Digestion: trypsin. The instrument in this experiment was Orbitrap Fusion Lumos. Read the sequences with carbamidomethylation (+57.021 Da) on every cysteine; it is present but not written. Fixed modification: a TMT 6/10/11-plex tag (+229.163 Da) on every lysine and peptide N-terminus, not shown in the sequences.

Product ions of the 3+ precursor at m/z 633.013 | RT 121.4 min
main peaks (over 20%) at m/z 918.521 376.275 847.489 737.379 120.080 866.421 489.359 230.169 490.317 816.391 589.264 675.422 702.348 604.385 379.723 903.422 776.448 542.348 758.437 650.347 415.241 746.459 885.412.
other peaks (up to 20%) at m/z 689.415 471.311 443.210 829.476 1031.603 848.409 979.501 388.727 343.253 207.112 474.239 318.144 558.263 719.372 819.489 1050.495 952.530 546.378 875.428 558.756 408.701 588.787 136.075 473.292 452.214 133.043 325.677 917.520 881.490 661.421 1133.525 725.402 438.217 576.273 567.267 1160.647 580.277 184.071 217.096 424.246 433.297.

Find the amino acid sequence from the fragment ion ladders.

Precursor m/z = 633.013, charge = 3+, neutral mass = 1896.017 Da.

y fragments, read from the C-terminus, starting with one water and one proton (19.018):
y1 376.275: +357.257 = K(+229.16)
y2 490.317: +114.042 = N
y3 650.347: +160.030 = C(+57.02)
y4 737.379: +87.032 = S
y5 866.421: +129.042 = E
y6 979.501: +113.080 = L/I
From the last y ion to the whole peptide (MH+): 917.52 = a gap (residues unknown)

b series read N-terminus first; origin at a proton (1.007):
b1 343.253: +342.246 = L/I with the terminal +229.16
b2 471.311: +128.058 = Q
b3 542.348: +71.037 = A
b4 689.415: +147.067 = F
b5 776.448: +87.033 = S
b6 847.489: +71.041 = A
b7 918.521: +71.032 = A
b8 1031.603: +113.082 = L/I
b9 1160.647: +129.044 = E

The matched peptide reads LQAFSAAIESCNK and has a calculated mass of 1896.018 Da. These steps cannot tell L from I.

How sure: very strong, 99%
Peak identities:
* 120.08 = imm(F)
* 133.04 = imm(C(cam))
* 230.17 = whole tag
* 325.68 = y3²⁺
* 343.25 = b1
* 376.28 = y1
* 471.31 = b2
* 473.29 = y2-NH3
* 490.32 = y2
* 542.35 = b3
* 650.35 = y3
* 661.42 = a4
* 689.42 = b4
* 719.37 = y4-H2O
* 737.38 = y4
* 758.44 = b5-H2O
* 776.45 = b5
* 819.49 = a6
* 829.48 = b6-H2O
* 847.49 = b6
* 848.41 = y5-H2O
* 866.42 = y5
* 918.52 = b7
* 979.50 = y6
* 1031.60 = b8
* 1160.65 = b9
Probably mixed in: EDDLNSFTAADLK, charge 3, m/z 633.00; its peaks: b2 474.24, y2 489.36, b3 589.26, y3 604.39, y4 675.42, b4 702.35, y5 746.46, b5 816.39, b6 903.42, b7 1050.50